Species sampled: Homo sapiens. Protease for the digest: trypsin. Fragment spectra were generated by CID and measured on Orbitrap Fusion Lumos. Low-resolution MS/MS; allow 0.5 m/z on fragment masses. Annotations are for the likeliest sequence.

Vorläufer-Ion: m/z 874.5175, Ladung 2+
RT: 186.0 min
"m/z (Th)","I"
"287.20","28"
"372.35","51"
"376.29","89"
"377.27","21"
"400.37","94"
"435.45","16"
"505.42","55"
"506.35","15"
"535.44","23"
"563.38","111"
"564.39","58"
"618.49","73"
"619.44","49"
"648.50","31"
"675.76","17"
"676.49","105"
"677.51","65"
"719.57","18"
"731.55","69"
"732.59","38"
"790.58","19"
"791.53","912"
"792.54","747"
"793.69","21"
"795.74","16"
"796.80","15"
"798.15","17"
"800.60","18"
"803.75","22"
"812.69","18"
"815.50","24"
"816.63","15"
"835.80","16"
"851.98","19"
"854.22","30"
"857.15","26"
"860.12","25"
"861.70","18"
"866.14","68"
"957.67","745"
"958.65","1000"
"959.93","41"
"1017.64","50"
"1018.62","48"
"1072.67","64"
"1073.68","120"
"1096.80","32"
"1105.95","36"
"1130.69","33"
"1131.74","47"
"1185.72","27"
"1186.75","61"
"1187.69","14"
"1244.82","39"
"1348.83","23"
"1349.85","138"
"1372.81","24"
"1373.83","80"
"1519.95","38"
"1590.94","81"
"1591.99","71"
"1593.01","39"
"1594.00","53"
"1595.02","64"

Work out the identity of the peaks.
287.20  b1
372.35  a2
376.29  y1
377.27  y1 13C
400.37  b2
505.42  y2
506.35  y2 13C
535.44  a3
563.38  b3
618.49  y3
648.50  a4
676.49  b4
731.55  y4
732.59  y4 13C
791.53  b5
957.67  y6
1017.64  b7
1072.67  y7
1130.69  b8
1185.72  y8
1348.83  y9
1372.81  b10

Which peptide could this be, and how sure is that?
[TMT6plex]-GIYIDPEILEK[TMT6plex] [secure]

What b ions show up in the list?
b1, b2, b3, b4, b5, b7, b8 and b10.

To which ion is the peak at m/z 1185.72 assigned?
m/z 1185.72 corresponds to y8, i.e. the last 8 residues (IDPEILEK), charge 1+.

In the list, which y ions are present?
y1, y2, y3, y4, y6, y7, y8 and y9.

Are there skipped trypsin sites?
The peptide contains none.